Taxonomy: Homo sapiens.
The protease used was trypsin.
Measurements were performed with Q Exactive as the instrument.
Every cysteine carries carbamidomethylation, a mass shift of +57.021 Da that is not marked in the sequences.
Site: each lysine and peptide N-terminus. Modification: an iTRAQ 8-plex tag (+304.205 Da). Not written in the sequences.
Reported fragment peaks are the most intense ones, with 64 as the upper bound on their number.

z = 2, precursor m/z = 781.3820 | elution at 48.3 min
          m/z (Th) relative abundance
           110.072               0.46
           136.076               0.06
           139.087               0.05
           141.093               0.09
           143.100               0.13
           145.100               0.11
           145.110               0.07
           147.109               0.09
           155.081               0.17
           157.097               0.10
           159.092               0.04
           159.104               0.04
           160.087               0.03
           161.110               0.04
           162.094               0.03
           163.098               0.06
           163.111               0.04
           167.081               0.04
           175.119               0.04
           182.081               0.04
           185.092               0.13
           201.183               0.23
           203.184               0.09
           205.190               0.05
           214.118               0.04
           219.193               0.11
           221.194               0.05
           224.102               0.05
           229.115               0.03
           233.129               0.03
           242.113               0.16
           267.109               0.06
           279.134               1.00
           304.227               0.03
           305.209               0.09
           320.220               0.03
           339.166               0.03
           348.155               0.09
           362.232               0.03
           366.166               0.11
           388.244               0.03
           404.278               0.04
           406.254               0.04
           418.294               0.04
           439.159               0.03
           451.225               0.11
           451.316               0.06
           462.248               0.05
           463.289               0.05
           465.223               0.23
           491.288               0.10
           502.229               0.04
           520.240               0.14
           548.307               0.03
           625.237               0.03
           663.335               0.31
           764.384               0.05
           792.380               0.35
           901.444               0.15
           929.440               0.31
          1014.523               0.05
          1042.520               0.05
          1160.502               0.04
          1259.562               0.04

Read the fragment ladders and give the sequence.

Neutral mass 1560.749 Da (precursor m/z 781.3820, 2+).

y series read C-terminus first; origin at water plus a proton (19.018):
y1 182.081: +163.063 = Y
y2 279.134: +97.053 = P
y3 366.166: +87.032 = S
y5 520.240: +154.074 = a gap consistent with G + P
From the last y ion up to MH+: 1041.52 = an unresolved gap

b series, read from the N-terminus, starting from a proton (1.007):
b1 491.288: +490.281 = W with the terminal +304.21
b2 548.307: +57.019 = G
b3 663.335: +115.028 = D
b4 792.380: +129.045 = E
b5 929.440: +137.060 = H
b6 1042.520: +113.080 = L/I

That gives WGDEHL<gap 154.074>SPY; these steps do not settle the rest. L is written for L/I.

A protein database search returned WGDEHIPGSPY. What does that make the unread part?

154.074 Da is PG, whose residues add up to 154.074.
Peptide mass: 1560.752 Da (calculated).

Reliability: very high, 99%
Assignments: 110.072 [immonium H]; 136.076 [immonium Y]; 155.081 [internal PG]; 157.097 [internal SP-CO]; 159.092 [immonium W]; 167.081 [internal SP-H2O]; 182.081 [y1]; 185.092 [internal SP]; 224.102 [internal PGS-H2O]; 242.113 [internal PGS]; 267.109 [internal EH]; 279.134 [y2]; 305.209 [tag ion]; 339.166 [internal PGSP]; 348.155 [y3-H2O]; 366.166 [y3]; 439.159 [internal GDEH]; 463.289 [a1]; 465.223 [b5++]; 491.288 [b1]; 502.229 [y5-H2O]; 520.240 [y5]; 548.307 [b2]; 663.335 [b3]; 764.384 [a4]; 792.380 [b4]; 901.444 [a5]; 929.440 [b5]; 1014.523 [a6]; 1042.520 [b6]